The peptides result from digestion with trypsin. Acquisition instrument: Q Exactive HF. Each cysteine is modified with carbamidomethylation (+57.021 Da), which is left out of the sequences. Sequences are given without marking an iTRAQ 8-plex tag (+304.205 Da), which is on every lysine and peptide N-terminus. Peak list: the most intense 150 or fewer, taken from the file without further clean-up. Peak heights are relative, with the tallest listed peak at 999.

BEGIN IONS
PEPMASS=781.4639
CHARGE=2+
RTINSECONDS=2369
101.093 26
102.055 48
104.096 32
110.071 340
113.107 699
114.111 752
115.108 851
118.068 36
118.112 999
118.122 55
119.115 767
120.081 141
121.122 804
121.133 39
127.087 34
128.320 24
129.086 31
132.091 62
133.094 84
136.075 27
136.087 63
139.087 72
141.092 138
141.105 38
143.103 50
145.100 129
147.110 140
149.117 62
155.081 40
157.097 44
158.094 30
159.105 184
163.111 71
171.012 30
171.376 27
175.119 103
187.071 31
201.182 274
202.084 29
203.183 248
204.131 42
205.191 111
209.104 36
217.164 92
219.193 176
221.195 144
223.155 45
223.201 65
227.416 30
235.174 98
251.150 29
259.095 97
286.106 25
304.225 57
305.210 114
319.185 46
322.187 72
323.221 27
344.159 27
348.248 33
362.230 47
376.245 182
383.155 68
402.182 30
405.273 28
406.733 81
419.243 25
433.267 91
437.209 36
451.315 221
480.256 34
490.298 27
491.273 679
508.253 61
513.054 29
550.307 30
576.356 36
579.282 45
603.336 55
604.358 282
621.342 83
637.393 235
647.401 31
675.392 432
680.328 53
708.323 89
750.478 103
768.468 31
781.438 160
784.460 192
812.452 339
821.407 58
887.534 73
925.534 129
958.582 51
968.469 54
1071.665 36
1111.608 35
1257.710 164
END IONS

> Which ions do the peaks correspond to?
mz,ion
110.07,imm. H
113.11,tag reporter
114.11,tag reporter
115.11,tag reporter
118.11,tag reporter
118.12,tag reporter
119.12,tag reporter
121.12,tag reporter
305.21,tag ion
322.19,IAH internal
348.25,a1
376.25,b1
406.73,b5(2+)
437.21,DIAH internal
451.32,y1
491.27,b2
576.36,a3
604.36,b3
637.39,y2
647.40,a4
675.39,b4
750.48,y3
784.46,a5
812.45,b5
887.53,y4
925.53,b6
958.58,y5
1071.67,y6
1111.61,b7

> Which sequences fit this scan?
1. ADIAHIWK [99%]

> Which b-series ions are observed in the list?
b1, b2, b3, b4, b5, b6 and b7.

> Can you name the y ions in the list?
y1, y2, y3, y4, y5 and y6.